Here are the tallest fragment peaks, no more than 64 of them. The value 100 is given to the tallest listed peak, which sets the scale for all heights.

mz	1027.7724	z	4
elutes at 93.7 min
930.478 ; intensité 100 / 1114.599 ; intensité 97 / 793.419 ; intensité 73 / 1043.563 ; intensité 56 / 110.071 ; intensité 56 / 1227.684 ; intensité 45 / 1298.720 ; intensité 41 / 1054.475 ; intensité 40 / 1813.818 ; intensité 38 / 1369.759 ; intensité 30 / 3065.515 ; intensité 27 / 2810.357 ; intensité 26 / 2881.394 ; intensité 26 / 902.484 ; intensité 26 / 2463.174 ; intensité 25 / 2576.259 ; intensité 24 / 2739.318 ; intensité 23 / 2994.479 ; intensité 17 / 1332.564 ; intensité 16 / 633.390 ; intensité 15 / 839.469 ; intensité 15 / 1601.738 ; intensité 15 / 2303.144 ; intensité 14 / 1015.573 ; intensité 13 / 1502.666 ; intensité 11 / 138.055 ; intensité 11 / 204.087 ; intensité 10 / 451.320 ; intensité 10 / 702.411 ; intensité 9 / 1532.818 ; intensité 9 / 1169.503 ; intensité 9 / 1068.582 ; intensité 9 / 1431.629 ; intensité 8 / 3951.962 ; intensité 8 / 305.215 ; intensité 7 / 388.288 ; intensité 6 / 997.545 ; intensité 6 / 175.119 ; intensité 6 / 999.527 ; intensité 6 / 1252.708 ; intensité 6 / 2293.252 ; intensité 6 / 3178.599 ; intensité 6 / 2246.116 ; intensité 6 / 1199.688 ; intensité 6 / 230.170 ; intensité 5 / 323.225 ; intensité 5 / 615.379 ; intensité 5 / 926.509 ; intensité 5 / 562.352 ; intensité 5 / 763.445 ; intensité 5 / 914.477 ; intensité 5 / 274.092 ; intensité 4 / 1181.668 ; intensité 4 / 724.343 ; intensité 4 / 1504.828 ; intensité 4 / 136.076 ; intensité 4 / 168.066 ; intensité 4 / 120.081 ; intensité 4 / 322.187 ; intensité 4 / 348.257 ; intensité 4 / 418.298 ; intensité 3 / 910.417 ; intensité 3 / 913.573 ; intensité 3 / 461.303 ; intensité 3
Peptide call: [TMTpro]-GVTAC[Carbamidomethyl]HIALAAYLC[Carbamidomethyl]GK[TMTpro]PDVAVYDGSWSEWFR
Estimated confidence: near certain, 99%
Close rivals: n/a
Elemental formula: C175[13C]14H281N43[15N]4O51S2 | Monoisotopic mass: 4107.0632 Da | Error: -0.7 ppm | Share of listed intensity explained: 88% | Neutral mass: 4107.060 Da
Annotated peaks: 110.071: imm(H); 120.081: imm(F); 136.076: imm(Y); 175.119: y1; 305.215: tag ion; 322.187: y2; 461.303: b2; 562.352: b3; 615.379: b4-18; 633.390: b4; 702.411: internal GK[TMTpro]PD; 724.343: y5; 763.445: internal LC[Carbamidomethyl]GK[TMTpro]; 793.419: b5; 902.484: a6; 910.417: y6; 930.478: b6; 1015.573: a7; 1043.563: b7; 1054.475: y8; 1114.599: b8; 1169.503: y9; 1199.688: a9; 1227.684: b9; 1298.720: b10; 1332.564: y10; 1369.759: b11; 1431.629: y11; 1502.666: y12; 1504.828: a12; 1532.818: b12; 1601.738: y13; 1813.818: y15; 2246.116: y16; 2303.144: y17; 2463.174: y18; 2576.259: y19; 2739.318: y20; 2810.357: y21; 2881.394: y22; 2994.479: y23; 3065.515: y24; 3178.599: y25

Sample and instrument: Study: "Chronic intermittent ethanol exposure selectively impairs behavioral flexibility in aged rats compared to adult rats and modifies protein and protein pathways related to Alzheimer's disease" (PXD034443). Material from Rattus norvegicus was analysed. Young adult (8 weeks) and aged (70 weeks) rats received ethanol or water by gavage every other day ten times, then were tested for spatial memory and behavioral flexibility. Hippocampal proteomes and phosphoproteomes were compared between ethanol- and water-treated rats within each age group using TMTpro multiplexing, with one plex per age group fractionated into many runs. Experimental condition: material: hippocampus; time: young adult (8 weeks old at start); tmt mix: ethanol gavage and water gavage rats; fraction: 15. Proteolytic enzyme: trypsin. The instrument was Q Exactive HF.